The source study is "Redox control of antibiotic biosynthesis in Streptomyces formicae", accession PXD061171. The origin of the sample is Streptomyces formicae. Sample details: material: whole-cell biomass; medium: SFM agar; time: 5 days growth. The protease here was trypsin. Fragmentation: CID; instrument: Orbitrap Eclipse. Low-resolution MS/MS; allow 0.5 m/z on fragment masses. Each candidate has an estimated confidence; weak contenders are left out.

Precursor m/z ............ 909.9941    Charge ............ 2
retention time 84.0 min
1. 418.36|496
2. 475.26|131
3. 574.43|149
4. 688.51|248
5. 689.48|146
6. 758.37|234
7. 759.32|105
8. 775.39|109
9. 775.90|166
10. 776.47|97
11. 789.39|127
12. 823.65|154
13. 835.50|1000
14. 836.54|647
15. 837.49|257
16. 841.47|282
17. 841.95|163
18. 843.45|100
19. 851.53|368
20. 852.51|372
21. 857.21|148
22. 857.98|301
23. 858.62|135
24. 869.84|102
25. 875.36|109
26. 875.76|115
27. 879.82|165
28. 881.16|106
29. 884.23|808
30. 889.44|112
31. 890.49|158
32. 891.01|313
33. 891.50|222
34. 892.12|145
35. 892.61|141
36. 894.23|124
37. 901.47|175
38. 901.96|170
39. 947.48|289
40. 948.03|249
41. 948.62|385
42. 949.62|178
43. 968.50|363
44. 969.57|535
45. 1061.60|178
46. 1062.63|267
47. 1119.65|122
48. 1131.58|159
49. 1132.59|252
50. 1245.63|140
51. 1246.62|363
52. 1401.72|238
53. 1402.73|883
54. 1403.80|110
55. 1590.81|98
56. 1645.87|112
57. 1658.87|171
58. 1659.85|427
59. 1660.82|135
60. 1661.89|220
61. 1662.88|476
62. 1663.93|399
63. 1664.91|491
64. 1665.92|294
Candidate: [+304.2071]-LGVNYPLGPGEWGR (90%)
Molecular formula: C78[13C]7H128N20[15N]2O22
Calculated mass: 1817.9749 Da
Intensity explained: 22%
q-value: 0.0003
Observed mass: 1817.974 Da
Order taken from the database: G8-R14
Labelled peaks:
758.37 y7
968.50 y9
1131.58 y10
1245.63 y11
1401.72 y13
475.26 b2
574.43 b3
688.51 b4
851.53 b5
948.62 b6
1061.60 b7
823.65 a5
418.36 b1 or y3
689.48 b4 isotope
759.32 y7 isotope
949.62 b6 isotope